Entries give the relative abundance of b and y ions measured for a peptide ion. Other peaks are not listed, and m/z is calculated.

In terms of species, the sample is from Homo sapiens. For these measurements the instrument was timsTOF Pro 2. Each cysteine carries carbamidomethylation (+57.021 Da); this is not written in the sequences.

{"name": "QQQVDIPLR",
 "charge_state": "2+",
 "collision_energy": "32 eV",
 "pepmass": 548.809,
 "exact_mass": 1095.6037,
 "mz_array": [257.12,288.20,385.18,385.26,498.34,599.28,613.37,712.36,712.44,840.49,968.55],
 "intensity_array": [17,19,32,92,62,9,100,11,100,68,12],
 "ion": ["b2","y2","b3","y3","y4","b5","y5","b6","y6","y7","y8"]}

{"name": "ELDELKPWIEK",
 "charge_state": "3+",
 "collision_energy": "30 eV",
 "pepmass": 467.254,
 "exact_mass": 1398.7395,
 "mz_array": [276.16,358.16,389.24,400.74,457.28,487.20,521.80,575.32,579.31,635.86,672.37,728.38,800.47,913.55,1011.51,1042.59],
 "intensity_array": [60,36,70,53,47,46,18,94,88,37,100,44,45,25,30,24],
 "ion": ["y2","b3","y3","y6++","y7++","b4","y8++","y4","y9++","y10++","y5","b6","y6","y7","b8","y8"]}

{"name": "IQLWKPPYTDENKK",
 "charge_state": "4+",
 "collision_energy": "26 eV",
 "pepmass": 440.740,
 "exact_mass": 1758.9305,
 "mz_array": [355.23,389.25,497.75,518.29,541.31,546.27,610.32,633.32,669.41,734.37,897.43,994.48,1091.54],
 "intensity_array": [5,90,100,36,65,61,82,32,61,74,49,50,56],
 "ion": ["b3","y3","y8++","y4","b4","y9++","y10++","y5","b5","y6","y7","y8","y9"]}

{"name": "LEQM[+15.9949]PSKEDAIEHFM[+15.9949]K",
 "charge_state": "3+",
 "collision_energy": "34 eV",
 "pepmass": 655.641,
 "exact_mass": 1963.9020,
 "mz_array": [371.19,441.22,446.22,518.23,537.74,578.28,702.31,707.32,724.35,797.87,820.40,830.41,861.89,909.91,926.42,1006.47,1074.48,1145.51],
 "intensity_array": [94,91,89,64,89,63,59,50,100,62,52,83,67,62,57,22,66,96],
 "ion": ["b3","y3","y7++","b4","b9++","y4","b6","y5","y12++","y13++","y6","b7","y14++","b15++","y15++","y8","b9","b10"]}

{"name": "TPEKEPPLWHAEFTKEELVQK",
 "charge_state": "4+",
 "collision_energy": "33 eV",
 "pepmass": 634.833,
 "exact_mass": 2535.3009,
 "mz_array": [275.17,374.24,390.20,456.25,487.32,561.31,585.29,616.37,661.35,682.34,729.88,745.41,822.92,832.41,879.46,892.48,927.99,974.55,976.52,1025.50,1078.56],
 "intensity_array": [42,56,100,40,36,58,36,25,71,38,73,28,42,85,51,34,66,28,64,40,54],
 "ion": ["y2","y3","b7++","b4","y4","y9++","b5","y5","y11++","b6","y12++","y6","y13++","b14++","y14++","b8","y15++","y8","y16++","b17++","b9"]}

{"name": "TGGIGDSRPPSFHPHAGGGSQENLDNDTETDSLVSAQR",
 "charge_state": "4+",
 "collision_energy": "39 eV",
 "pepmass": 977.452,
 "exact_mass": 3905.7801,
 "mz_array": [303.18,329.18,374.21,438.23,461.25,501.23,553.28,560.32,655.32,661.32,673.40,718.34,744.36,760.43,832.39,836.40,875.46,889.41,936.94,976.51,1000.97,1065.49,1105.55,1122.51,1172.57,1179.05,1206.60,1236.57,1351.10,1435.67,1466.15,1550.69],
 "intensity_array": [6,13,40,23,100,17,21,54,13,19,34,22,13,21,11,21,37,7,10,60,16,13,24,23,9,18,16,11,12,15,19,4],
 "ion": ["y2","b4","y3","y8++","y4","b6","y10++","y5","b13++","y12++","y6","y13++","b8","y7","y15++","b17++","y8","y16++","b20++","y9","b21++","b22++","y10","b23++","b12","b24++","y11","b25++","b27++","y13","b29++","y14"]}